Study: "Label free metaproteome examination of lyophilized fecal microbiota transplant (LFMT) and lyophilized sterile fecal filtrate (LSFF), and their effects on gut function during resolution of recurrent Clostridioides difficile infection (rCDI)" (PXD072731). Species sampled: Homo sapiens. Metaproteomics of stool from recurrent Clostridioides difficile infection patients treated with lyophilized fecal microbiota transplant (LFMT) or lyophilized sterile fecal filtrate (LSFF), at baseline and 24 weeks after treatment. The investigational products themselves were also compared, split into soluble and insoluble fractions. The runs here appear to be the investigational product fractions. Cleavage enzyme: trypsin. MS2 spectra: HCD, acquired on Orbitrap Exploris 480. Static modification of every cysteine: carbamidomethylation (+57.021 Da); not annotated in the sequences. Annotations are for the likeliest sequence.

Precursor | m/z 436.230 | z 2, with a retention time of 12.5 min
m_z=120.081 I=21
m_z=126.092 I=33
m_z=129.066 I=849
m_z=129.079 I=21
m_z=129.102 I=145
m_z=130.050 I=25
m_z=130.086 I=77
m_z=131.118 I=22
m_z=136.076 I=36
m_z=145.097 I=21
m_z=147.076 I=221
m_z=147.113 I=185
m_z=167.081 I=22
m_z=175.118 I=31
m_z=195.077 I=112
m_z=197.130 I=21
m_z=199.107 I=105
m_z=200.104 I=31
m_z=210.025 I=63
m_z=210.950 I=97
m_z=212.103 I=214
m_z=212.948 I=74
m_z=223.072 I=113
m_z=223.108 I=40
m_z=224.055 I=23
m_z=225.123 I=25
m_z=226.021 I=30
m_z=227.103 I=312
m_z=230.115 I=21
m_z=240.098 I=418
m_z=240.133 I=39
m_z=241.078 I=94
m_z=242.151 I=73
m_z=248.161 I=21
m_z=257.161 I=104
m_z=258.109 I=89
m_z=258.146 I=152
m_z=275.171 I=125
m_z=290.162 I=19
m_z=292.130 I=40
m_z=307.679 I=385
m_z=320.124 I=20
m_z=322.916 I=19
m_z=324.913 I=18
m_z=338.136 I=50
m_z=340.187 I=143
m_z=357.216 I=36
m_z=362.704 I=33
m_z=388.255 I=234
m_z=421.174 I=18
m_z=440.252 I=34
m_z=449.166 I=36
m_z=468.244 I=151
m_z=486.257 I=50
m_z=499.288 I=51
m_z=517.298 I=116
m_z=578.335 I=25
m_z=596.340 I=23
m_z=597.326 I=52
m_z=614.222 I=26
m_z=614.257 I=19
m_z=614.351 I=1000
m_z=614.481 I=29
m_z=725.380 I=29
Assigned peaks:
614.351: y5
240.098: b2-H2O
307.679: y5 2+
227.103: internal PE
388.255: y3
147.113: y1
258.146: y2-NH3
468.244: internal QPEL
129.102: y1-H2O
340.187: internal PEL
275.171: y2
517.298: y4
199.107: internal PE-CO
257.161: y2-H2O
241.078: b2-NH3
258.109: b2
130.086: y1-NH3
242.151: internal LQ
597.326: y5-NH3
499.288: y4-H2O
338.136: b3-NH3
362.704: y6-H2O 2+
725.380: y6-NH3
596.340: y5-H2O
230.115: a2
Proposed peptide: EQPELQK
Estimated confidence: 0.99
Formula: C37H62N10O14
Calculated mass: 870.4447 Da
Backbone bonds with an ion: 5 of 6
Stretches of unproven order: E1-Q2